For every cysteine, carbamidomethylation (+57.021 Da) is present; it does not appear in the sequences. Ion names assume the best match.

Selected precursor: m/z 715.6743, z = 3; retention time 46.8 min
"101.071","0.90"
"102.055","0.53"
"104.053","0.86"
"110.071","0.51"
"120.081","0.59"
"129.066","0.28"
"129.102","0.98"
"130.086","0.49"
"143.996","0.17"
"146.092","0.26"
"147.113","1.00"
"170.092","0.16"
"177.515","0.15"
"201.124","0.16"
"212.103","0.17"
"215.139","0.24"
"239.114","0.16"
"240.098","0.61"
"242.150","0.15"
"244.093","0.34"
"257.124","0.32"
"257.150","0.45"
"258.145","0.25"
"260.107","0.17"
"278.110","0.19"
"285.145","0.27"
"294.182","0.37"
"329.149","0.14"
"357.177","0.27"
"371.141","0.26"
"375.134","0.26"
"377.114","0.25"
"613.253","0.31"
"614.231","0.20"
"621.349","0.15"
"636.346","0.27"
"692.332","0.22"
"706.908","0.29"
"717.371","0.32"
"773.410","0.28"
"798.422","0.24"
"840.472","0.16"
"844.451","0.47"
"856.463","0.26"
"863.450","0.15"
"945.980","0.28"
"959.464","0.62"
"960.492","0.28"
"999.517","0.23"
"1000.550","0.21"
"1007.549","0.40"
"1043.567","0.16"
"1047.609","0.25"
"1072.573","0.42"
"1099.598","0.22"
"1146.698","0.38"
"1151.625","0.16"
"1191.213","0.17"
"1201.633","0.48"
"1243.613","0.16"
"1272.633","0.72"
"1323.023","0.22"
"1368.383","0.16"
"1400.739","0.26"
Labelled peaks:
* 147.113 = y1
* 294.182 = y2
* 636.346 = y5
* 773.410 = y6
* 844.451 = y7
* 959.464 = y8
* 1272.633 = y11
* 257.124 = b2
* 129.102 = y1-H2O
* 130.086 = y1-NH3
* 692.332 = y12-NH3^2+
* 239.114 = b2-H2O
* 240.098 = b2-NH3
* 371.141 = b3-NH3
* 613.253 = b5-H2O
* 614.231 = b5-NH3
* 101.071 = a1
* 329.149 = internal QAE
* 357.177 = internal QDI
* 375.134 = internal MQD
* 102.055 = imm(E)
* 104.053 = imm(M)
* 110.071 = imm(H)
* 120.081 = imm(F)
Possible sequences:
  QQMQDIQAEIDAHNDIFK as its M+1 isotope (90%)
Modified residues: none
Explained intensity: 54%
Bond coverage: 8 of 17
Organism: Homo sapiens

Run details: Derived from Homo sapiens. Digested with trypsin. Peptides were fragmented with HCD.